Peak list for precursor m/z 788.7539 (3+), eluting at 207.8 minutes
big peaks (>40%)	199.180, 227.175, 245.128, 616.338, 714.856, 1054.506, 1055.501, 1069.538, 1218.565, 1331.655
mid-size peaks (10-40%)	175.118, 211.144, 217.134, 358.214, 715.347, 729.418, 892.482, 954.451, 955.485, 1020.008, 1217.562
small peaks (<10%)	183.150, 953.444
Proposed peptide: ILVESC(+57.02)TDIAKELYLGAVVDR
How sure: 0.90
Not ruled out: n/a
Mods: carbamidomethylation on C6 | Matched intensity: 41% | Bond coverage: 7 of 20 | From protein: Succinate--CoA ligase [ADP-forming] subunit beta (sucC, Q88FB2) | Precursor neutral mass: 2363.240 Da
Fragment matches: y1 175.118; y6 616.338; y7 729.418; y8 892.482; y17^2+ 955.485; y18^2+ 1020.008; y19^2+ 1069.538; b2 227.175; a2 199.180

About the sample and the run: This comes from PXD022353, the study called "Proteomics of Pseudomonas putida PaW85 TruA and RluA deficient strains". Derived from Pseudomonas putida KT2440. Experimental condition: strain: PaW85 (KT2440 isogenic); material: whole cells; genotype: wild type; medium: M9 glucose + casamino acids; time: mid-log phase. Protease used: trypsin. Recorded on LTQ Orbitrap XL.